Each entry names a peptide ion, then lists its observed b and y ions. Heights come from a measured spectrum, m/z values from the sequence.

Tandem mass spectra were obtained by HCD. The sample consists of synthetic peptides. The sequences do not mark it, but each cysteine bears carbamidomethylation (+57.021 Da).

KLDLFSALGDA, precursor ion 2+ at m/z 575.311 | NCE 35
(205.082 : 87) y2
(242.186 : 4) b2
(262.103 : 35) y3
(352.703 : 2) b6 2+
(357.213 : 11) b3
(375.187 : 23) y4
(388.221 : 2) b7 2+
(444.763 : 2) b8 2+
(446.225 : 4) y5
(470.297 : 15) b4
(533.257 : 5) y6
(617.366 : 21) b5
(680.325 : 2) y7
(704.398 : 16) b6
(775.435 : 100) b7
(888.519 : 26) b8
(945.540 : 12) b9
(1060.567 : 13) b10

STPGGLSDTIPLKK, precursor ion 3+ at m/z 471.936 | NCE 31
(147.113 : 10) y1
(189.087 : 30) b2
(243.176 : 18) y4 2+
(275.208 : 13) y2
(299.718 : 1) y5 2+
(350.242 : 1) y6 2+
(388.292 : 4) y3
(451.271 : 2) y8 2+
(485.345 : 100) y4
(536.324 : 3) y10 2+
(564.835 : 8) y11 2+
(598.429 : 4) y5
(600.299 : 2) b7
(613.361 : 61) y12 2+
(699.476 : 6) y6
(814.503 : 4) y7
(901.535 : 13) y8
(1014.619 : 1) y9
(1071.641 : 4) y10
(1128.662 : 8) y11

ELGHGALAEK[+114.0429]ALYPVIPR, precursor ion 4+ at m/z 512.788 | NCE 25
(175.119 : 2) y1
(193.132 : 1) y3 2+
(272.172 : 18) y2
(291.192 : 85) y5 2+
(372.724 : 8) y6 2+
(375.201 : 1) b8 2+
(385.256 : 33) y3
(437.214 : 3) b4
(439.722 : 1) b9 2+
(484.324 : 26) y4
(489.925 : 1) b13 3+
(560.791 : 1) b10 2+
(565.273 : 4) b6
(581.377 : 100) y5
(585.853 : 4) y9 2+
(596.309 : 3) b11 2+
(602.672 : 1) y16 3+
(650.375 : 3) y10 2+
(652.852 : 10) b12 2+
(678.357 : 8) b7
(685.893 : 2) y11 2+
(734.383 : 13) b13 2+
(744.440 : 7) y6
(749.394 : 4) b8
(782.910 : 1) b14 2+
(832.444 : 3) b15 2+
(857.524 : 2) y7
(878.437 : 6) b9
(928.561 : 2) y8

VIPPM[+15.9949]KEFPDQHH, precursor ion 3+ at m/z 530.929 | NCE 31
(156.077 : 37) y1
(213.160 : 21) b2
(293.136 : 3) y2
(317.141 : 14) y5 2+
(390.675 : 1) y6 2+
(421.194 : 8) y3
(536.221 : 5) y4
(592.761 : 2) y9 2+
(633.274 : 16) y5
(641.288 : 28) y10 2+
(689.814 : 100) y11 2+
(718.356 : 1) b12 2+
(746.356 : 7) y12 2+
(780.342 : 3) y6
(909.385 : 1) y7
(1037.480 : 1) y8

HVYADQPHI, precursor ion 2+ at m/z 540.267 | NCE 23
(237.135 : 75) b2
(269.161 : 7) y2
(357.664 : 2) b6 2+
(366.214 : 19) y3
(400.198 : 7) b3
(471.235 : 2) b4
(474.720 : 40) b8 2+
(494.272 : 10) y4
(586.262 : 16) b5
(609.299 : 3) y5
(680.336 : 9) y6
(714.321 : 13) b6
(811.373 : 3) b7
(843.400 : 100) y7
(942.468 : 18) y8

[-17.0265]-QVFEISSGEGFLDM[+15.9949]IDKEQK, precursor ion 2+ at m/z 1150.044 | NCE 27
(147.113 : 13) y1
(275.171 : 23) y2
(358.176 : 42) b3
(404.214 : 11) y3
(487.219 : 100) b4
(532.309 : 37) y4
(600.303 : 51) b5
(647.336 : 23) y5
(670.332 : 8) y11 2+
(687.335 : 30) b6
(760.420 : 9) y6
(763.364 : 9) y13 2+
(774.367 : 2) b7
(806.880 : 16) y14 2+
(850.396 : 31) y15 2+
(906.938 : 26) y16 2+
(907.455 : 42) y7
(960.431 : 4) b9
(971.459 : 13) y17 2+
(1017.452 : 6) b10
(1022.482 : 18) y8
(1044.993 : 10) y18 2+
(1135.566 : 20) y9
(1164.521 : 7) b11
(1282.635 : 8) y10
(1339.656 : 27) y11
(1468.699 : 5) y12
(1525.720 : 18) y13
(1612.752 : 17) y14
(1699.784 : 27) y15
(1812.868 : 3) y16

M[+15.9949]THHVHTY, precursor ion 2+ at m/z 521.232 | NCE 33
(182.081 : 36) y1
(249.090 : 22) b2
(283.129 : 100) y2
(380.171 : 79) b6 2+
(397.191 : 24) y6 2+
(420.188 : 52) y3
(430.695 : 47) b7 2+
(523.208 : 41) b4
(622.277 : 47) b5
(656.315 : 41) y5
(759.336 : 32) b6
(793.374 : 31) y6

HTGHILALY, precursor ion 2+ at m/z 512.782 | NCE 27
(182.081 : 12) y1
(239.114 : 1) b2
(273.643 : 13) b5 2+
(295.165 : 15) y2
(330.185 : 35) b6 2+
(365.703 : 100) b7 2+
(366.202 : 29) y3
(422.245 : 12) b8 2+
(433.194 : 13) b4
(546.278 : 14) b5
(659.362 : 11) b6
(730.399 : 30) b7
(843.484 : 8) b8

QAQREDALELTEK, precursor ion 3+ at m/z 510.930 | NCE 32
(147.113 : 62) y1
(200.103 : 4) b2
(276.155 : 36) y2
(377.203 : 64) y3
(490.287 : 52) y4
(602.314 : 29) y10 2+
(619.330 : 100) y5
(666.344 : 30) y11 2+
(701.862 : 39) y12 2+
(728.332 : 5) b6
(732.414 : 42) y6
(799.369 : 17) b7
(803.451 : 26) y7
(1041.496 : 5) b9

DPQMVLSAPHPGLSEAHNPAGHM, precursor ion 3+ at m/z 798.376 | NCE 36
(150.058 : 8) y1
(213.087 : 34) b2
(287.117 : 55) y2
(341.146 : 100) b3
(344.139 : 41) y3
(472.186 : 63) b4
(512.229 : 98) y5
(571.254 : 38) b5
(626.271 : 28) y6
(659.304 : 43) y13 2+
(684.339 : 11) b6
(727.833 : 8) y14 2+
(763.330 : 12) y7
(776.360 : 31) y15 2+
(780.380 : 5) b15 2+
(811.878 : 6) y16 2+
(834.368 : 11) y8
(855.394 : 16) y17 2+
(911.936 : 29) y18 2+
(939.460 : 5) b9
(961.471 : 26) y19 2+
(1026.991 : 11) y20 2+
(1050.442 : 8) y10
(1220.548 : 8) y12
(1317.600 : 47) y13

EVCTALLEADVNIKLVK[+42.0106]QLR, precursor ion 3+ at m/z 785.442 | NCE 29
(175.119 : 6) y1
(229.118 : 25) b2
(389.149 : 4) b3
(416.262 : 6) y3
(490.197 : 4) b4
(561.234 : 4) b5
(586.367 : 6) y4
(626.909 : 12) y10 2+
(684.422 : 13) y11 2+
(685.436 : 13) y5
(719.941 : 32) y12 2+
(784.462 : 81) y13 2+
(798.520 : 17) y6
(841.004 : 98) y14 2+
(897.546 : 100) y15 2+
(926.615 : 25) y7
(933.065 : 60) y16 2+
(983.588 : 37) y17 2+
(1063.604 : 38) y18 2+
(1153.742 : 20) y9
(1567.917 : 5) y13